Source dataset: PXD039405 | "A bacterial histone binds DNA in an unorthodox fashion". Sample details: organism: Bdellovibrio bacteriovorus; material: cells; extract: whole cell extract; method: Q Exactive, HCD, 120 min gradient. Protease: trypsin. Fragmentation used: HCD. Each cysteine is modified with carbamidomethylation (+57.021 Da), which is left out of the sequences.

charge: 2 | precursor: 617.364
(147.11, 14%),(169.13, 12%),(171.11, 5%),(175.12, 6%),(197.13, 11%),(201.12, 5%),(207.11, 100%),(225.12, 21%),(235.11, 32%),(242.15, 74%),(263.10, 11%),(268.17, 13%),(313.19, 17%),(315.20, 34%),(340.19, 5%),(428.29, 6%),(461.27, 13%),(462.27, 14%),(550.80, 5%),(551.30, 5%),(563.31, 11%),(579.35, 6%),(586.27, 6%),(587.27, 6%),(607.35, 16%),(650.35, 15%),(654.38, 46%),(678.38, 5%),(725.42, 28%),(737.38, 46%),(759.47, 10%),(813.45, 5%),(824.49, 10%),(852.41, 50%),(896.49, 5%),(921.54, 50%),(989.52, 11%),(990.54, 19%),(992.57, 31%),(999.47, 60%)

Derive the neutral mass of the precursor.
1232.713 Da, i.e. (m/z − 1.00728) × 2.

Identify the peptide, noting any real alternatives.
LQAPVAPELPAK
Certainty: 99%

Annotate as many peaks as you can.
147.11  y1
169.13  internal PV-28
171.11  internal VA
197.13  internal PV
201.12  y2-17
225.12  b2-17
242.15  b2
268.17  internal APV
313.19  b3
315.20  y3
428.29  y4
461.27  y9^2
563.31  b6-17
607.35  internal PVAPEL
654.38  y6
725.42  y7
824.49  y8
921.54  y9
992.57  y10
Probable co-eluting peptide: SFFDSSTSVTR, 2+, precursor 617.29. Ions: y1 175.12, b2 235.11, y4 462.27, y6 650.35, y7 737.38, y8 852.41, y9 999.47